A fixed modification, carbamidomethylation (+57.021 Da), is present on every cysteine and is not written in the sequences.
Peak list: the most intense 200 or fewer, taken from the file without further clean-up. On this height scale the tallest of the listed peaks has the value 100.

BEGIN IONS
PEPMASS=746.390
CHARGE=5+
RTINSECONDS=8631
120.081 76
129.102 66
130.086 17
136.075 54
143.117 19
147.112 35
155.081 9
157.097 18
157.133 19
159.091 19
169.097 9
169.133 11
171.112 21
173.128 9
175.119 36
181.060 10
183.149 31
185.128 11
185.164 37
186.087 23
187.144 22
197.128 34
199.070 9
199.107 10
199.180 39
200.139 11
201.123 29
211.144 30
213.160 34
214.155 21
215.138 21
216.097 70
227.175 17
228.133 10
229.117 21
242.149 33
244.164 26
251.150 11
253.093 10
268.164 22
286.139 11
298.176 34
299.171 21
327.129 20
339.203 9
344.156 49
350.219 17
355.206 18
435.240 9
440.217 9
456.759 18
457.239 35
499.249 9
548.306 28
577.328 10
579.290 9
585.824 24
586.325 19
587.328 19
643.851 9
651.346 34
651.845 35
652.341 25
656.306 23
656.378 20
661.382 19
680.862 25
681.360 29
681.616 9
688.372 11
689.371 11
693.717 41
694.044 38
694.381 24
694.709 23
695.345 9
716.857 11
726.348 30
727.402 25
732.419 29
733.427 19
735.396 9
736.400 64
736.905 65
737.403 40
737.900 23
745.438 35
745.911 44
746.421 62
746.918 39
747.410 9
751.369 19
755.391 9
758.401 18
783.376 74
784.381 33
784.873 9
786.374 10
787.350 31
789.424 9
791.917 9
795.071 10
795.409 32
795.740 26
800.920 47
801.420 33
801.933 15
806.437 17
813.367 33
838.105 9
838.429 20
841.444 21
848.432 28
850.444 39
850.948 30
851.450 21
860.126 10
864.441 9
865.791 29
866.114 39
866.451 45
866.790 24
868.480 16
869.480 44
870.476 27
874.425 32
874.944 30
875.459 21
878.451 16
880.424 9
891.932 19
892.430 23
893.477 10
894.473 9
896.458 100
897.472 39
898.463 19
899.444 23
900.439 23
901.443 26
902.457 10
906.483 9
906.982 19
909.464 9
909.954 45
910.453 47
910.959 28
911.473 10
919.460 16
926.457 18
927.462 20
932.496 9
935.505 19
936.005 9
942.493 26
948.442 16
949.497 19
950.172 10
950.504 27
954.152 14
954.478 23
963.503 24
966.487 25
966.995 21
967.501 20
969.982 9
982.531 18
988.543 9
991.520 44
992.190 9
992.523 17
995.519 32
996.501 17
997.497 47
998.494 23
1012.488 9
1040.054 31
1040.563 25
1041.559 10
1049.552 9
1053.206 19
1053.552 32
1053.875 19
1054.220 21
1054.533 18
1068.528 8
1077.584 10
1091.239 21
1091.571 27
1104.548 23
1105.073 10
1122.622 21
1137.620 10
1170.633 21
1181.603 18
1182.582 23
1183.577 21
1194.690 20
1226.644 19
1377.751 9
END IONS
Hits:
1. SQQIIGQ[Deamidated]LSSLHNIYLIASIDHLNAPLMWDHAK (50%)
2. SQQIIGQLSSLHNIYLIASIDHLNAPLMWDHAK isolated at M+1 (25%)
3. SQQIIGQLSSLHN[Deamidated]IYLIASIDHLNAPLMWDHAK (25%)
Protein: Origin recognition complex subunit 2 (ORC2, Q13416)
Protein positions: 405-437
Organism: Homo sapiens
Neutral mass: 3726.914 Da
Explained peaks for the leading candidate:
129.102 y1-H2O
130.086 y1-NH3
136.075 imm(Y)
147.112 y1
159.091 imm(W)
199.070 b2-NH3
200.139 y2-H2O
201.123 y2-NH3
216.097 b2
299.171 int(LNA)
327.129 b3-NH3
344.156 b3
355.206 y3
440.217 b4-NH3
457.239 b4
499.249 y8²⁺
656.306 y5
695.345 b13-H2O²⁺
716.857 y12²⁺
787.350 y6
869.480 b8
870.476 b8+i
874.425 y15²⁺
900.439 y7
901.443 y16-NH3²⁺
909.954 y16²⁺
910.453 y16²⁺+i
910.959 y16²⁺+2i
966.487 y17²⁺
966.995 y17²⁺+i
967.501 y17²⁺+2i
982.531 b18-NH3²⁺
991.520 y26³⁺
997.497 y8
998.494 y8+i
1068.528 y9
1091.239 y29³⁺
1091.571 y29³⁺+i
1104.548 y19²⁺
1182.582 y10
1183.577 y10+i

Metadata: The sample material stems from Homo sapiens. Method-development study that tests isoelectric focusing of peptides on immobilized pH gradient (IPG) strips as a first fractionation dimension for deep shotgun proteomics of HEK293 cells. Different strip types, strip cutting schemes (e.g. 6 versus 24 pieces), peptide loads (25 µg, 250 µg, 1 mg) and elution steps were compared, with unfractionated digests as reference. Sample details: run type: fraction series; strain: HEK293; material: cells; dose: 1 mg peptide; fraction: 04. Digestion protease: trypsin. Method used for fragmentation: HCD.